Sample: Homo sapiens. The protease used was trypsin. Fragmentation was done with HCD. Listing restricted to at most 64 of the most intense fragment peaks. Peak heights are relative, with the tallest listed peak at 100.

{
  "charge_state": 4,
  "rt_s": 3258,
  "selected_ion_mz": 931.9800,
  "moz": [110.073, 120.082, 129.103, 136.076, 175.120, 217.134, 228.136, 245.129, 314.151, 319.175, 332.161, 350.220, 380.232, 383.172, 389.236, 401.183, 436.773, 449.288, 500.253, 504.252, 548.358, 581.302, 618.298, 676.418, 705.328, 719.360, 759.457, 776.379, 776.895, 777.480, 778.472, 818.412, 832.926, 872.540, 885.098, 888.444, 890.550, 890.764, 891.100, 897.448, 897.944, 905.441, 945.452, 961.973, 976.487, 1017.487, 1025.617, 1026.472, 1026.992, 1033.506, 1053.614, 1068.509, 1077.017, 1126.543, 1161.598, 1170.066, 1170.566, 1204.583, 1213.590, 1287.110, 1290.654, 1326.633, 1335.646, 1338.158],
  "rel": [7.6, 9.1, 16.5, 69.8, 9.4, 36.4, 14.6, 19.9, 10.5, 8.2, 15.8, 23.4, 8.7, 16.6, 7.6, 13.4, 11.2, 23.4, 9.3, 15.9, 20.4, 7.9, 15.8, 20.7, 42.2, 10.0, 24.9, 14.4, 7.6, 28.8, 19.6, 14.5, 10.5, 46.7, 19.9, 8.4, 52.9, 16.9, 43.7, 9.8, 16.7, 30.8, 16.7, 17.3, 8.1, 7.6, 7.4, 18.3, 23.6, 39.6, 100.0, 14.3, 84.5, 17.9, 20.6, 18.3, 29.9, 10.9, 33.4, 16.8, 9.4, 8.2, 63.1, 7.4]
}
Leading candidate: VLHVVQTLYPFSSVTEEELNFEKGETMEVIEK, 0.90
Molecular formula: C168H262N38O55S
Calculated mass: 3723.8593 Da
Explained intensity: 34%
Cleavages seen: 6 of 31
From protein: Cytoplasmic protein NCK2 (NCK2, O43639)
Taxon: Homo sapiens
Neutral mass: 3723.891 Da
Peaks accounted for:
imm H	110.073
imm F	120.082
y1-H2O	129.103
imm Y	136.076
PFS-H2O internal	314.151
PFS internal	332.161
b3	350.220
b7-H2O 2+	380.232
b8-H2O 2+	436.773
b4	449.288
b5	548.358
b6	676.418
b7-H2O	759.457
b8-H2O	872.540
b8	890.550
y9-H2O	1017.487
a9	1025.617
b9	1053.614